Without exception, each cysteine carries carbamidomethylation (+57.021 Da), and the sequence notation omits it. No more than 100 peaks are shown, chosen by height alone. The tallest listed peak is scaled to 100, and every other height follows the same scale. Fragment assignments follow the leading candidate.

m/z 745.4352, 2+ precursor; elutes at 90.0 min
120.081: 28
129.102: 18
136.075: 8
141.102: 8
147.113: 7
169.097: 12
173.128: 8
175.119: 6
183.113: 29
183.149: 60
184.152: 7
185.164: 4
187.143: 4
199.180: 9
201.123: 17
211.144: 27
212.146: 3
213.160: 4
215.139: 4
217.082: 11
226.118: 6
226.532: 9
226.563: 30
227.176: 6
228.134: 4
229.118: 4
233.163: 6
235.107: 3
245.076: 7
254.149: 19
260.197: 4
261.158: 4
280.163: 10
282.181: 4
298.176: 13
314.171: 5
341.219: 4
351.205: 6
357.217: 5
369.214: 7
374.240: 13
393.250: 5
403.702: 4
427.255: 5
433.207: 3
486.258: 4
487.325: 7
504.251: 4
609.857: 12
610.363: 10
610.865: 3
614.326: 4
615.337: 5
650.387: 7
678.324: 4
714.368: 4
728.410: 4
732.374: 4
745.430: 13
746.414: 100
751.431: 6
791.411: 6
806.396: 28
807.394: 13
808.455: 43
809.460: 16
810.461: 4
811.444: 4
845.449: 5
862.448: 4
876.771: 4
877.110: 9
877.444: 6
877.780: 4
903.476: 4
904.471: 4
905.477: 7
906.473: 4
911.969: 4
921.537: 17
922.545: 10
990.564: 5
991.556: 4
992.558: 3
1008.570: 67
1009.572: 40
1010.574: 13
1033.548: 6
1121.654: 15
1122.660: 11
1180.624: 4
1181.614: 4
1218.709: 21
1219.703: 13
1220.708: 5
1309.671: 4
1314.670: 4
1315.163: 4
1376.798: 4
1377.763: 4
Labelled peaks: 147.113 [y1 +K], 260.197 [y2 +L], 374.240 [y3 +N], 487.325 [y4 +L], 650.387 [y5 +Y], 751.431 [y6 +T], 808.455 [y7 +G], 921.537 [y8 +L], 1008.570 [y9 +S], 1121.654 [y10 +I], 1218.709 [y11 +P], 609.857 [y11^2], 201.123 [b2 +LS], 369.214 [b4 +AP], 129.102 [y1-H2O], 357.217 [y3-NH3], 990.564 [y9-H2O], 183.113 [b2-H2O], 254.149 [b3-H2O], 351.205 [b4-H2O], 173.128 [a2], 341.219 [a4], 745.430 [parent^2], 280.163 [internal PIS-H2O], 282.181 [internal API], 298.176 [internal PIS], 136.075 [immonium Y], 610.363 [y11^2 13C], 610.865 [y11^2 13C2], 809.460 [y7 13C], 810.461 [y7 13C2], 922.545 [y8 13C], 1009.572 [y9 13C], 1010.574 [y9 13C2], 1122.660 [y10 13C], 1219.703 [y11 13C], 1220.708 [y11 13C2]
Plausible peptides: {"LSAPISLGTYLNLK": 0.99}
PTMs: none | Formula: C69H116N16O20 | Precursor mass error: +0.4 ppm | Intensity explained: 47% | Bonds covered: 12 of 13 | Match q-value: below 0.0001 | Source protein: DUF5723 domain-containing protein (Ferpe_1911, H9UEL7) | Location: 88-101 | Organism: Fervidobacterium pennivorans | Neutral mass: 1488.856 Da | Residues whose order the peaks leave open: L1-S2

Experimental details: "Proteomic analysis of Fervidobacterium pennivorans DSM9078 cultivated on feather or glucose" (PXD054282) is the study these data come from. The biological source of the sample is Fervidobacterium pennivorans DSM 9078. Sample details: strain: DSM 9078; genome: CP003260. The proteins underwent trypsin digestion. These spectra were measured on Orbitrap Exploris 480.